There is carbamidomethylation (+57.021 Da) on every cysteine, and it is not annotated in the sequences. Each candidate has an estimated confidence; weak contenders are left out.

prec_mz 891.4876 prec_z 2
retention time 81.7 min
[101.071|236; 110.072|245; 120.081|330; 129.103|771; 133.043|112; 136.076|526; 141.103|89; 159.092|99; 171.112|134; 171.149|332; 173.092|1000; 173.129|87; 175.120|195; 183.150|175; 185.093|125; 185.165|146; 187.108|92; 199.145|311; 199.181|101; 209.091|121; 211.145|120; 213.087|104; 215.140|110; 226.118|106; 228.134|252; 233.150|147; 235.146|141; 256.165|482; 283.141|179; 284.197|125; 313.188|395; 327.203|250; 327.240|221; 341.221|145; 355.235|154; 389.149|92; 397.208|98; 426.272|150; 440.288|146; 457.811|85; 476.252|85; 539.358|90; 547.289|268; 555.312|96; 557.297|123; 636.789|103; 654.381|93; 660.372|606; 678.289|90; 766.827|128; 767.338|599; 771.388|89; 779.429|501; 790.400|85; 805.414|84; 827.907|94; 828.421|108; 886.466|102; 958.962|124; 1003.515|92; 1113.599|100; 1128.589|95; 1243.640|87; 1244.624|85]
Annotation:
y2	233.15
y7	779.43
y10	1128.59
y11	1243.64
b2	199.15
b3	256.17
b4	355.24
b5	426.27
b6	539.36
b7	654.38
y2-H2O	215.14
b9-H2O	886.47
a2	171.15
a4	327.24
internal GVA	228.13
internal VAL	284.20
internal PSK	313.19
internal VGVA	327.20
internal GVAL	341.22
internal PSKY	476.25
internal PSKYA	547.29
internal PSKYAL	660.37
immonium Y	136.08
Suggested sequence: VVGVALDYSVPSKYALT
Conf.: secure
Modified residues: none | Molecular formula: C83H132N18O25 | Theoretical neutral mass: 1780.9611 Da | Explained intensity: 44% | Cleavages seen: 8 of 16 | Taxon: Marchantia polymorpha | Peptide ends: one end was not made by the enzyme | Order not fixed by the main ion series: Y8-V10, P11-A15, L16-T17

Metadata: The sample was taken from Marchantia polymorpha. The sample was digested using trypsin. The instrument was Q Exactive, and the fragmentation method was HCD.